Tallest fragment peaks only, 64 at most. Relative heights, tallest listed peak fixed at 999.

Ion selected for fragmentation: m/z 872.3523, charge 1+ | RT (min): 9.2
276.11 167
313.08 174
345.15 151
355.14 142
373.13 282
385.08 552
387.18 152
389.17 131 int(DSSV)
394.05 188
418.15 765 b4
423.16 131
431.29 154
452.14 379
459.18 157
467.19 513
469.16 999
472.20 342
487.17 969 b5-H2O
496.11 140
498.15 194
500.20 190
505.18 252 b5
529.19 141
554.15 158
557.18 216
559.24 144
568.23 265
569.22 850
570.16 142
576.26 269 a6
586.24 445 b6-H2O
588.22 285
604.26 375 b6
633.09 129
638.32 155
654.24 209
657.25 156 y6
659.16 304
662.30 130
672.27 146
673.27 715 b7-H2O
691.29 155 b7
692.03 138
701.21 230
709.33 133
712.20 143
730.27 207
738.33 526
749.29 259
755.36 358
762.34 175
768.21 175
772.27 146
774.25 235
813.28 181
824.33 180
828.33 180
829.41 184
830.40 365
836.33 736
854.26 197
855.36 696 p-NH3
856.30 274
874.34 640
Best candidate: NTDSSVSY
Posterior probability: 99%
Modified residues: none
Molecular formula: C35H53N9O17
Theoretical neutral mass: 871.3559 Da
Matched intensity: 26%
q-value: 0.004
Protein: Cell division cycle protein 27 homolog (CDC27, P30260)
Neutral mass: 871.345 Da
Order taken from the database: N1-T2, D3-S4

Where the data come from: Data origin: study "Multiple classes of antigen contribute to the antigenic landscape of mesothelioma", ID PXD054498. Sample organism: Homo sapiens. Experimental condition: material: pleural effusion cells; clinical group: epithelioid malignant pleural mesothelioma; extract: HLA class I peptides (W6/32 immunoprecipitation). The peptides under study were measured in the absence of a protease digestion step. What were the spectra measured on? Bruker Daltonics timsTOF series.